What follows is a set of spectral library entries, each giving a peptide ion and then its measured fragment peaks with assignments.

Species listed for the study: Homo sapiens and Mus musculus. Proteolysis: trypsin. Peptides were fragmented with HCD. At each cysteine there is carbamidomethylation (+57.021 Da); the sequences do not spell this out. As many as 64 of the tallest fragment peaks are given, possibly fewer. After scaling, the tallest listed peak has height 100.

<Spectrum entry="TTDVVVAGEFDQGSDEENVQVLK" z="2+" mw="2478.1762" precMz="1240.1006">
<moz>126.055 129.103 130.087 138.055 147.113 168.066 171.150 185.092 186.076 187.107 199.145 201.123 203.102 204.087 215.103 260.197 300.121 303.399 314.171 316.150 318.130 359.265 366.141 372.179 389.205 399.189 413.240 415.218 417.199 470.298 471.244 480.245 487.325 488.276 498.256 514.289 516.267 542.285 569.295 586.395 587.304 597.326 615.338 668.364 686.370 700.436 743.382 829.480 872.432 958.515 1073.536 1107.052 1160.580 1217.604 1328.633 1345.670 1346.631 1460.696 1607.746 1737.811 1793.825 1864.881 1865.860 1963.921</moz>
<rel>16 7 8 26 15 19 7 7 7 8 13 7 11 43 13 30 17 9 16 14 70 19 8 7 38 16 8 17 100 7 12 12 37 16 38 9 98 7 13 8 30 13 26 16 13 16 7 10 8 13 11 15 9 31 12 8 8 20 27 7 38 31 33 14</rel>
<assignment>"" "y1-H2O" "y1-NH3" "" "y1" "" "int VV-CO" "b2-H2O" "" "int DV-CO" "int VV" "" "b2" "" "int DV" "y2" "b3-H2O" "" "int DVV" "int TDV" "b3" "y3" "" "" "a4" "b4-H2O" "int DVVV" "int TDVV" "b4" "y4-NH3" "" "" "y4" "a5" "b5-H2O" "" "b5" "" "" "y5" "" "b6-H2O" "b6" "b7-H2O" "b7" "y6" "b8" "y7" "b9" "y8" "y9" "" "y10" "y11" "y12-NH3" "y12" "" "y13" "y14" "" "y16" "y17" "" "y18"</assignment>
</Spectrum>
Chance of being right: 99%

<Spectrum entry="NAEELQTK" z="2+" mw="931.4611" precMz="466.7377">
<moz>101.072 102.055 110.072 113.072 124.040 129.103 130.087 136.076 141.066 143.119 147.113 158.093 158.107 159.076 169.062 171.113 173.093 173.129 175.120 186.087 187.072 201.087 201.122 216.688 216.711 216.735 216.829 225.123 230.150 241.082 242.150 248.161 253.083 256.094 259.093 281.077 298.105 303.406 315.130 330.129 358.209 359.192 371.193 376.217 449.713 453.193 489.304 505.273 517.272 575.314 600.336 618.350 632.298 691.353 705.359 711.370 729.375 733.349 747.387 762.409 818.427 819.417 820.380 828.413</moz>
<rel>10 21 11 15 6 25 10 8 44 7 25 100 6 21 11 9 14 10 11 50 7 12 6 11 36 13 13 6 11 6 9 40 7 12 12 11 9 7 11 6 12 22 8 17 12 5 29 7 12 6 19 44 8 6 6 6 20 10 49 5 13 6 11 22</rel>
<assignment>"imm Q" "imm E" "" "" "" "y1-H2O" "y1-NH3" "" "" "" "y1" "a2" "" "" "b2-NH3" "" "int AE-CO" "" "" "b2" "" "int AE" "" "" "" "" "" "" "y2-H2O" "int EE-H2O" "int LQ" "y2" "" "" "int EE" "" "b3-NH3" "" "b3" "int AEE" "y3-H2O" "y3-NH3" "int ELQ" "y3" "" "" "y4" "" "" "" "y5-H2O" "y5" "" "" "" "" "y6-H2O" "" "y6" "" "y7" "" "" ""</assignment>
</Spectrum>
Chance of being right: 99%